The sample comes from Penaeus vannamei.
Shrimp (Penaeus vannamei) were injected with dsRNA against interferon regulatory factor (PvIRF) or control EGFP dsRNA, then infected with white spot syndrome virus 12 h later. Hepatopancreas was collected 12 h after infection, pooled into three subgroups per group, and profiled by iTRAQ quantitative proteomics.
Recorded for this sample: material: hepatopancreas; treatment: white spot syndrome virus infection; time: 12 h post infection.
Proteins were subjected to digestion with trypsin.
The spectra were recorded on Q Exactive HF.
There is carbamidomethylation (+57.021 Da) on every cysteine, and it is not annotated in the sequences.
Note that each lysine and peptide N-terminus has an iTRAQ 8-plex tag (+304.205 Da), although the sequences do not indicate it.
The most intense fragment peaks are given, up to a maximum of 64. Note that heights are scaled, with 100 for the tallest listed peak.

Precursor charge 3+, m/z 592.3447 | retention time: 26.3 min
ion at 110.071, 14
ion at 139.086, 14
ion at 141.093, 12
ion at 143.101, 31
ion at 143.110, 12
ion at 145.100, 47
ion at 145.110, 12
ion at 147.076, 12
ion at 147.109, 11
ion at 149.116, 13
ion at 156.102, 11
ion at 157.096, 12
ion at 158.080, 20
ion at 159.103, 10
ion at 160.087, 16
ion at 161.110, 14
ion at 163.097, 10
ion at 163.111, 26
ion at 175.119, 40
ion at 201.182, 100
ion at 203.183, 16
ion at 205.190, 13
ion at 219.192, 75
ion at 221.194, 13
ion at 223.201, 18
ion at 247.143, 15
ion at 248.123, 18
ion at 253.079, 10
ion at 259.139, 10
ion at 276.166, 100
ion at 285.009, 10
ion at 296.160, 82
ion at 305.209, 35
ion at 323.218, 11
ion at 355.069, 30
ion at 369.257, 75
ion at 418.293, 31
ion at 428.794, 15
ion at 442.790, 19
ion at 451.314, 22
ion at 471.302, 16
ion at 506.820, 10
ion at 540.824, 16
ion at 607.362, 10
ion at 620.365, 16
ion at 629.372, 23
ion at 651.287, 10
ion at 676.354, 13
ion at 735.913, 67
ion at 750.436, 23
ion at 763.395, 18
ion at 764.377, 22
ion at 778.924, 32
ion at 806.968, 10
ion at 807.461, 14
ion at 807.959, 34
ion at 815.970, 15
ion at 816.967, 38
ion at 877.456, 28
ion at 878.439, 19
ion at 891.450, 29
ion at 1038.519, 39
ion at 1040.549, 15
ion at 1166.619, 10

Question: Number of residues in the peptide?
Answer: It contains 11 residues.

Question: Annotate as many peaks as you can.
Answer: {"y2": 276.166, "b1++": 369.257, "y1": 175.119, "y10": 1038.519, "y9": 891.450, "b7++": 629.372, "b9++": 750.436, "b2++": 442.790, "y7": 763.395, "b7-H2O++": 620.365, "b3++": 471.302, "y6": 676.354, "y2-NH3": 259.139, "b4++": 506.820}

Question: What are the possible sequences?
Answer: KFGASGTIETR
Estimated confidence: 99%

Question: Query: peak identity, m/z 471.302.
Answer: At m/z 471.302 the ion is b3++, which denotes the first 3 residues (KFG), charge 2+.

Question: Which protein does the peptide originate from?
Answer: Innexin (inx, A0A423U120), residues 355 to 365.

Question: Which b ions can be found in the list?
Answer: b1, b2, b3, b4, b7 and b9.